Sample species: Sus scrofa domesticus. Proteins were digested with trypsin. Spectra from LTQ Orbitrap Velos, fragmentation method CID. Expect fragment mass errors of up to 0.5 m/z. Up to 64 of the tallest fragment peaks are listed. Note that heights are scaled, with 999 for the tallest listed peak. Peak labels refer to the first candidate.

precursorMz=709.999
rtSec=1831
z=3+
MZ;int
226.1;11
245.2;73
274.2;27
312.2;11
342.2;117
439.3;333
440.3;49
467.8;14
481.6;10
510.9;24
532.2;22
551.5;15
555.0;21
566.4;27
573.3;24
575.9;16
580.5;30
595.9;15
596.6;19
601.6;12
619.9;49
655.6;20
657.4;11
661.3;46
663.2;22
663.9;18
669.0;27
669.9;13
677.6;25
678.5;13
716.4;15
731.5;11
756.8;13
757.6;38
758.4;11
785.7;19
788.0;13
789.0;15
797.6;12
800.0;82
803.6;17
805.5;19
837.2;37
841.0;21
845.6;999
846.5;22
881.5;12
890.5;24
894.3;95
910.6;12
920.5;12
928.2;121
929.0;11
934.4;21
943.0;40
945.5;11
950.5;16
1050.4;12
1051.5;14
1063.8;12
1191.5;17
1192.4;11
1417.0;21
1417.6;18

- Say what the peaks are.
  245.2 y2 +PE; 342.2 y3 +P; 439.3 y4 +P; 890.5 y8; 928.2 y16++; 274.2 b2 +LC[+57.0215]; 619.9 b10++; 845.6 b14++; 894.3 b15++ +P; 440.3 y4 isotope

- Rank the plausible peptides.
  LC[+57.0215]PKPC[+57.0215]PPKC[+57.0215]PPPC[+57.0215]PPPE (99%)

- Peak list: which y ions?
  y2, y3, y4, y8 and y16.